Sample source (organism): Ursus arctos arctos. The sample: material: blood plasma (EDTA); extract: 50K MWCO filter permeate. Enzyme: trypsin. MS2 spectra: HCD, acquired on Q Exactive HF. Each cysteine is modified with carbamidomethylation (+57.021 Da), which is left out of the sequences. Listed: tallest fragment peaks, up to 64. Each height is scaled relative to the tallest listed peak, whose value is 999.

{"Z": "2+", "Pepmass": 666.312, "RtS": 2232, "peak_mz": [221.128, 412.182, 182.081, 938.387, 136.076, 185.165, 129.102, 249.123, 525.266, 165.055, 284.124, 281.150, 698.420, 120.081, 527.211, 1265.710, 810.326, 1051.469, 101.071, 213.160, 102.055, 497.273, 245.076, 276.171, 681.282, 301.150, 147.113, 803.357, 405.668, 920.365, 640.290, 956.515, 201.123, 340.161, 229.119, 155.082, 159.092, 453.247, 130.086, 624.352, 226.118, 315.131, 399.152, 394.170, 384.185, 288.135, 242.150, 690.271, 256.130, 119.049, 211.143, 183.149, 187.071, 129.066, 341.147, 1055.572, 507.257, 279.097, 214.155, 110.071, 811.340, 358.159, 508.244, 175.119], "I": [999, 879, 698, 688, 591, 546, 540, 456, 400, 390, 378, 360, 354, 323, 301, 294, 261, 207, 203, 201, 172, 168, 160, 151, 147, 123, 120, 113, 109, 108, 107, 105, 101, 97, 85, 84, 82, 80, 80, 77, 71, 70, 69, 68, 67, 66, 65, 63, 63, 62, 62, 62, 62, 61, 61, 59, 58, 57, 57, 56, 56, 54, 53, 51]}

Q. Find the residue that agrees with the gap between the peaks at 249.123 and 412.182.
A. Taking the difference yields 163.059, in agreement with tyrosine (Y), residue mass 163.063.

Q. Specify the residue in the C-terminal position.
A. Tyrosine, written Y.

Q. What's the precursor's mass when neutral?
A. 1330.609 Da, i.e. (m/z − 1.00728) × 2.

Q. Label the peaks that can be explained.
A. 182.08 is y1 +Y; 281.15 is y2 +V; 249.12 is b2 +TF; 412.18 is b3 +Y; 527.21 is b4 +D; 681.28 is b6 +PG; 810.33 is b7 +E; 938.39 is b8 +Q; 1051.47 is b9 +I; 394.17 is b3-H2O; 920.37 is b8-H2O; 221.13 is a2; 384.19 is a3; 155.08 is internal-PG; 185.17 is internal-IV-CO; 187.07 is internal-GE; 213.16 is internal-IV; 214.16 is internal-QI-CO; 242.15 is internal-QI; 279.10 is internal-YD; 284.12 is internal-PGE; 315.13 is internal-GEQ; 399.15 is internal-DPGE; 525.27 is internal-PGEQI; 101.07 is Q immonium; 102.06 is E immonium; 120.08 is F immonium; 136.08 is Y immonium

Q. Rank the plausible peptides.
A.
1) TFYDPGEQIVY [99%]